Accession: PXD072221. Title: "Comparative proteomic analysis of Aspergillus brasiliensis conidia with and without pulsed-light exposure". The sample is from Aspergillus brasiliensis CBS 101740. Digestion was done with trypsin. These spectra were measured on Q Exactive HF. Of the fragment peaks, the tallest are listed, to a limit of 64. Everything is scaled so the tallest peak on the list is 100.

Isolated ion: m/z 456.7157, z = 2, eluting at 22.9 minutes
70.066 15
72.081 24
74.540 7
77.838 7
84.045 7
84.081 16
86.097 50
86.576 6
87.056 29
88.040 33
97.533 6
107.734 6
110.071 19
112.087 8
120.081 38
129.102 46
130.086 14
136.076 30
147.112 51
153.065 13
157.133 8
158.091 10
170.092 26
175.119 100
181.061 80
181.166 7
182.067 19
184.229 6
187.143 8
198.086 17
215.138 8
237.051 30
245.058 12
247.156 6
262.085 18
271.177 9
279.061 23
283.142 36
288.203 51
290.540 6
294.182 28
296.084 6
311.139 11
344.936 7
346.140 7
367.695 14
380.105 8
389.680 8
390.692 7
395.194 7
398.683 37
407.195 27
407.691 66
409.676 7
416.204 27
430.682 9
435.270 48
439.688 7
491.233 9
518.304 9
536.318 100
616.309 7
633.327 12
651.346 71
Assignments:
175.119,y1
288.203,y2
435.270,y3
536.318,y4
651.346,y5
262.085,b2
158.091,y1-NH3
271.177,y2-NH3
518.304,y4-H2O
390.692,y6-H2O^2+
198.086,b2-CH4SO
245.058,b2-NH3
87.056,a1
86.097,imm. L/I
88.040,imm. D
112.087,imm. R-NH3
120.081,imm. F
Potential peptides:
#1 NM(+15.99)DTFIR: very high, 99%
Mods: oxidation on M2
Chemical formula: C38H61N11O13S
Mass error: -0.3 ppm
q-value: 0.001
Protein match: Uncharacterized protein (ASPBRDRAFT_119451, A0A1L9USW0)
Protein positions: 390-396
Protein's organism: Aspergillus brasiliensis
Observed mass: 911.417 Da
Order taken from the database: N1-M2